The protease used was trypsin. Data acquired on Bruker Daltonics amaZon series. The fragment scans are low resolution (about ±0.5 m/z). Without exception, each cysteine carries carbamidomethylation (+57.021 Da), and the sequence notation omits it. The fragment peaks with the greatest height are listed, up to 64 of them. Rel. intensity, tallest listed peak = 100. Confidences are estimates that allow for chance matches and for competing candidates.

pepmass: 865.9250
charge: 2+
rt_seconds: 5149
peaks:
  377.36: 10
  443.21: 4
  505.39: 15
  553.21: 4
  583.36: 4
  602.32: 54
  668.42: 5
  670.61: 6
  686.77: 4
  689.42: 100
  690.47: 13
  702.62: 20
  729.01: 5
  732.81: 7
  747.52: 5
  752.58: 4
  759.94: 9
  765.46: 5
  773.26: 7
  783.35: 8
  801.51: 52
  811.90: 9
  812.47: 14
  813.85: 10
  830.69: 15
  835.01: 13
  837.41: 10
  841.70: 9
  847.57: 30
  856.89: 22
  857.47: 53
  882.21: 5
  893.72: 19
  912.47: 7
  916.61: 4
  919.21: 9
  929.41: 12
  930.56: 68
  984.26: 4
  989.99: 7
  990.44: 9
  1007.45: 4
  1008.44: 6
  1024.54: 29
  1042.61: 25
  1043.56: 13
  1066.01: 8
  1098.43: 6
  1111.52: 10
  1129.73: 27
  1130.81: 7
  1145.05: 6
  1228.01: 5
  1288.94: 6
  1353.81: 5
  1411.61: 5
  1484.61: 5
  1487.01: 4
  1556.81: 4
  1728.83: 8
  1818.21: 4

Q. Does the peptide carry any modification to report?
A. Modifications to report: none.

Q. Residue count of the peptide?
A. 17 residues long.

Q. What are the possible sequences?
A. LVDDGSTIQISPGATTR 99%

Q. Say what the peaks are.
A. {"y7": 689.42, "y9": 930.56, "y6": 602.32, "b8": 801.51, "b10-18": 1024.54, "b11": 1129.73, "b10": 1042.61, "p-18^2+": 856.89, "y14^2+": 702.62, "y5": 505.39, "y7 isotope": 690.47, "b9": 929.41, "b11-18": 1111.52, "y3": 377.36, "y15^2+": 759.94, "b8-18": 783.35, "b11 isotope": 1130.81, "y13": 1288.94, "b4": 443.21, "b16": 1556.81}

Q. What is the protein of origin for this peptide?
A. Acetyl-CoA hydrolase/transferase family protein, GNAT domain-containing (dnm_084330, A0A975GSS6), residues 212 to 228.

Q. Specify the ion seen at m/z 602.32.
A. Peak at m/z 602.32, assigned y6: the last 6 residues (PGATTR), charge 1+.

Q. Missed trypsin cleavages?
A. The peptide contains none.